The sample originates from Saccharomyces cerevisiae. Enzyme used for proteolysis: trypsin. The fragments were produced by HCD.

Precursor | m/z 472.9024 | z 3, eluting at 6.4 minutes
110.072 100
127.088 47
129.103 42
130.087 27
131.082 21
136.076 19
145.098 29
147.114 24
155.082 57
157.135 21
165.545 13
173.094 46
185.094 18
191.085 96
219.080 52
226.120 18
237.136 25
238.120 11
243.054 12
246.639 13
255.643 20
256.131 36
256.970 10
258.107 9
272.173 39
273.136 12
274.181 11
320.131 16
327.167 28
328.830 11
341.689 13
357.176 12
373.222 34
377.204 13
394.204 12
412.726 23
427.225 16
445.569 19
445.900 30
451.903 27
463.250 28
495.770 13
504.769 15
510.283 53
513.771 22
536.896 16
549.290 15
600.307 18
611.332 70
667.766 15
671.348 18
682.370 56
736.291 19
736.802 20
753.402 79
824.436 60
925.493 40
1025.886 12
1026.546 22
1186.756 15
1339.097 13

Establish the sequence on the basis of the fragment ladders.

The 3+ precursor ion, m/z 472.9024, has neutral mass 1415.685 Da.

Reading the y ions from the C-terminus, with water plus a proton (19.018) as the start:
y2 272.173: +253.155 = a gap that fits P + R (order open)
y3 373.222: +101.049 = T
y4 510.283: +137.061 = H
y5 611.332: +101.049 = T
y6 682.370: +71.038 = A
y7 753.402: +71.032 = A
y8 824.436: +71.034 = A
y9 925.493: +101.057 = T
y10 1026.546: +101.053 = T
From the final y ion to the whole peptide (MH+): 390.15 = a gap of unknown composition

b series (read from the N-terminus; start 1.007, a proton):
b2 219.080: +218.073 = a gap that fits A + M(+15.99), or M + S (order open)
b3 320.131: +101.051 = T

Joining the ladders at b 320.131 and y 1026.546: 71.02 = A

Result: [gap 218.073]TATTAAATHT[gap 253.155], incomplete where a mass is shown.

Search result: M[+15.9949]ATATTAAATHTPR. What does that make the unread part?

218.073 = M[+15.9949]A (calculated 218.073)
253.155 = PR (calculated 253.154)
The peptide's calculated mass is 1415.683 Da.

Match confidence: 99%
Peak annotations:
- 272.173: y2
- 373.222: y3
- 510.283: y4
- 255.643: y4^2
- 611.332: y5
- 682.370: y6
- 341.689: y6^2
- 753.402: y7
- 377.204: y7^2
- 824.436: y8
- 412.726: y8^2
- 925.493: y9
- 463.250: y9^2
- 1026.546: y10
- 513.771: y10^2
- 549.290: y11^2
- 219.080: b2
- 320.131: b3
- 246.639: y4-18^2
- 504.769: y10-18^2
- 155.082: b2-64
- 256.131: b3-64
- 327.167: b4-64
- 600.307: b7-64
- 191.085: a2
- 145.098: internal AT-28
- 173.094: internal AT
- 110.072: Imm-H